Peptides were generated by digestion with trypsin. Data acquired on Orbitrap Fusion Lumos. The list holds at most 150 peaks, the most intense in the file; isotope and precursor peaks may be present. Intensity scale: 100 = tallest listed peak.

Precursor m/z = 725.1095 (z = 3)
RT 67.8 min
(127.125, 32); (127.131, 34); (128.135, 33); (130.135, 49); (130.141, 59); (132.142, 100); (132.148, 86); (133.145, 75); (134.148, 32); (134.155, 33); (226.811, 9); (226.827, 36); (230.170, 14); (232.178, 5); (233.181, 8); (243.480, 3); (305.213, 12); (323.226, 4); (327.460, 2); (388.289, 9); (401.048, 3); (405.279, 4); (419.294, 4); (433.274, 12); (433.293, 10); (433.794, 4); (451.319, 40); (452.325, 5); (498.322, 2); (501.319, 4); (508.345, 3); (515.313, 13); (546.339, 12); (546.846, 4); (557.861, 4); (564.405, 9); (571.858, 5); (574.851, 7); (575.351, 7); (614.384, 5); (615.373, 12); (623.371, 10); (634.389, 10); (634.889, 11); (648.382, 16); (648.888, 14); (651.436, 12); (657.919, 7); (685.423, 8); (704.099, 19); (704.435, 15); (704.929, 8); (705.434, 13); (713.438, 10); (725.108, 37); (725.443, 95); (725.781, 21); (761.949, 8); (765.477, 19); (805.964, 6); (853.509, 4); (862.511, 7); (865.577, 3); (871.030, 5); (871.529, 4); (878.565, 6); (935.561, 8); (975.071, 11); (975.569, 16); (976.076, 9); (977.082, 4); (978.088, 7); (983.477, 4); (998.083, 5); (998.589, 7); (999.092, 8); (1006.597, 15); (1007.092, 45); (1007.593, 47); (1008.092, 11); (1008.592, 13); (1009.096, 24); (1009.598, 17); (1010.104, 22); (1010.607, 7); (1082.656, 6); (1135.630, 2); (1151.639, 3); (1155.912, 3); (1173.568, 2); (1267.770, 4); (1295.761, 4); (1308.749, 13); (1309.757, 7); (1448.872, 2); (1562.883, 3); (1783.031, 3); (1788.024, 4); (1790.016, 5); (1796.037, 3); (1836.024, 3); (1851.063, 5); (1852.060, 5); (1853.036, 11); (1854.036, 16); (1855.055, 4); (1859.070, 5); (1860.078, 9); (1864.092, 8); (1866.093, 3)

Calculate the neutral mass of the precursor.
Mass (neutral) 2172.307 Da, computed as (m/z − 1.00728) × 3.

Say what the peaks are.
| m/z | ion |
|---|---|
| 451.319 | y1 +K[+304.2071] |
| 564.405 | y2 +L |
| 651.436 | y3 +S |
| 765.477 | y4 +N |
| 878.565 | y5 +I |
| 1082.656 | y7 +GF |
| 1308.749 | y9 +PE |
| 871.030 | y10^2 +K[+304.2071] |
| 433.274 | b1 +[+304.2071]-Q |
| 865.577 | b2 +K[+304.2071] |
| 433.293 | b2^2 |
| 546.339 | b4^2 +PE |
| 574.851 | b5^2 +G |
| 1295.761 | b6 +F |
| 648.382 | b6^2 |
| 761.949 | b8^2 +IN |
| 862.511 | y10-NH3^2 |
| 405.279 | a1 |
| 1267.770 | a6 |
| 725.108 | p^3 |
| 305.213 | tag ion |
| 127.125 | reporter |
| 127.131 | reporter |
| 128.135 | reporter |
| 130.135 | reporter |
| 130.141 | reporter |
| 132.142 | reporter |
| 132.148 | reporter |
| 133.145 | reporter |
| 134.148 | reporter |
| 134.155 | reporter |
| 433.794 | b2^2 iso1 |
| 452.325 | y1 iso1 |
| 546.846 | b4^2 iso1 |
| 575.351 | b5^2 iso1 |
| 648.888 | b6^2 iso1 |
| 725.443 | p^3 iso1 |
| 725.781 | p^3 iso2 |
| 871.529 | y10^2 iso1 |
| 1309.757 | y9 iso1 |

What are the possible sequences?
[+304.2071]-QK[+304.2071]PEGFINSLK[+304.2071]
Confidence: very high, 99%

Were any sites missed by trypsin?
None were missed.

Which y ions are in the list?
y1, y2, y3, y4, y5, y7, y9 and y10.